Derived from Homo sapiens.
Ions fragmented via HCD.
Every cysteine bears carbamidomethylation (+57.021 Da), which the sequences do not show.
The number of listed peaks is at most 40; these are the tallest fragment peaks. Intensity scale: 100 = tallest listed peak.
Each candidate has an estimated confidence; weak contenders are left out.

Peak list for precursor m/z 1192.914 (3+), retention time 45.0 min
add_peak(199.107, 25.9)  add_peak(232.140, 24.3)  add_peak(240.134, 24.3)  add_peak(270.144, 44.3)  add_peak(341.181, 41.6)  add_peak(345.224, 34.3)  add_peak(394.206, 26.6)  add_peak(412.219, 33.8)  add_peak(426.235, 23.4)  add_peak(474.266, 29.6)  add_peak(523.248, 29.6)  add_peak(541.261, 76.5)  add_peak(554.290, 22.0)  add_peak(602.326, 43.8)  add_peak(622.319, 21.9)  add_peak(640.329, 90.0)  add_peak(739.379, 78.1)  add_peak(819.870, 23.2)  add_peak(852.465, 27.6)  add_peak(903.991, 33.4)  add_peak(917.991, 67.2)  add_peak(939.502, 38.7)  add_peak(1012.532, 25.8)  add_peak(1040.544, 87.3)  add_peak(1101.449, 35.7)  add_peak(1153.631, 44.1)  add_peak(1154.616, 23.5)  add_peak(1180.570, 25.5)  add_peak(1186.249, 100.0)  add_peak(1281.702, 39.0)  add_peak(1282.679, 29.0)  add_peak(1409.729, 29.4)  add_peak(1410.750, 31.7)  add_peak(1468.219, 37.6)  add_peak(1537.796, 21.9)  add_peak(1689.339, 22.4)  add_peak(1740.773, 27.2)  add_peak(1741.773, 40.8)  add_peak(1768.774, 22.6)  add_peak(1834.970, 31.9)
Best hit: TPAAAEVPREDSNAGEM(+15.99)PSLQQQITSLHQELGR [near certain]
Modified residues: oxidation on M17
Elemental formula: C148H242N46O55S
Theoretical neutral mass: 3575.7274 Da
Cleavages seen: 18 of 32
Order not shown by the fragments: T1-P2, P8-M17, P18-L20, G32-R33
Peaks accounted for:
| m/z | ion |
|---|---|
| 199.107 | b2 |
| 232.140 | y2 |
| 240.134 | int(PAA) |
| 270.144 | b3 |
| 341.181 | b4 |
| 345.224 | y3 |
| 394.206 | b5-H2O |
| 412.219 | b5 |
| 426.235 | int(PSLQ) |
| 474.266 | y4 |
| 523.248 | b6-H2O |
| 541.261 | b6 |
| 554.290 | int(PSLQQ) |
| 602.326 | y5 |
| 622.319 | b7-H2O |
| 640.329 | b7 |
| 739.379 | y6 |
| 852.465 | y7 |
| 917.991 | y16^2+ |
| 939.502 | y8 |
| 1040.544 | y9 |
| 1153.631 | y10 |
| 1281.702 | y11 |
| 1537.796 | y13 |
| 1834.970 | y16 |